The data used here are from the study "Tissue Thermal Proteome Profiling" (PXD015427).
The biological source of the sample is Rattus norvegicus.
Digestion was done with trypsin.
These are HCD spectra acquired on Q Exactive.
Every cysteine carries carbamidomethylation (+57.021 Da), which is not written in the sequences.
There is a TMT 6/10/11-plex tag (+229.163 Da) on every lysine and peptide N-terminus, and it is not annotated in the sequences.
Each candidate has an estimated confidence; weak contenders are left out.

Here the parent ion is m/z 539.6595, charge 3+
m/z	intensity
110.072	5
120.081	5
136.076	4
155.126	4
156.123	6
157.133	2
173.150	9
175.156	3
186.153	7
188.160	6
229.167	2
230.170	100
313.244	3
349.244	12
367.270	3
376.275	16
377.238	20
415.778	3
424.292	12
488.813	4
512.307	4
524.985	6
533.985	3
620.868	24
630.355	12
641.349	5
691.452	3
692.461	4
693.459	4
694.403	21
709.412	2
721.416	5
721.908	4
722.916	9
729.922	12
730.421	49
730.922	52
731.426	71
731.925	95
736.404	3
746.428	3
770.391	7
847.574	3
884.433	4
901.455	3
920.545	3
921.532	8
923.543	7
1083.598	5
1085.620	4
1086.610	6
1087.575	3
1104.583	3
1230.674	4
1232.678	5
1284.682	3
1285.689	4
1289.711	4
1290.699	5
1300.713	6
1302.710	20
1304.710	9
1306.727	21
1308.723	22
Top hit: FYTENKK
Estimated confidence: very strong, 99%
Mods: only the fixed ones
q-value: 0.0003
Annotation:
110.072	5	?
120.081	5	imm. F
136.076	4	imm. Y
155.126	4	?
156.123	6	?
157.133	2	?
173.150	9	?
175.156	3	?
186.153	7	?
188.160	6	?
229.167	2	?
230.170	100	whole tag
313.244	3	?
349.244	12	a1
367.270	3	y2²⁺
376.275	16	y1
377.238	20	b1
415.778	3	y3-NH3²⁺
424.292	12	y3²⁺
488.813	4	y4²⁺
512.307	4	a2
524.985	6	?
533.985	3	prec-NH3³⁺
620.868	24	y6²⁺
630.355	12	?
641.349	5	b3
691.452	3	?
692.461	4	?
693.459	4	?
694.403	21	?
709.412	2	?
721.416	5	?
721.908	4	?
722.916	9	?
729.922	12	?
730.421	49	?
730.922	52	?
731.426	71	?
731.925	95	?
736.404	3	?
746.428	3	?
770.391	7	b4
847.574	3	y3
884.433	4	b5
901.455	3	?
920.545	3	?
921.532	8	?
923.543	7	?
1083.598	5	?
1085.620	4	?
1086.610	6	?
1087.575	3	?
1104.583	3	?
1230.674	4	?
1232.678	5	?
1284.682	3	?
1285.689	4	?
1289.711	4	?
1290.699	5	?
1300.713	6	?
1302.710	20	?
1304.710	9	?
1306.727	21	?
1308.723	22	?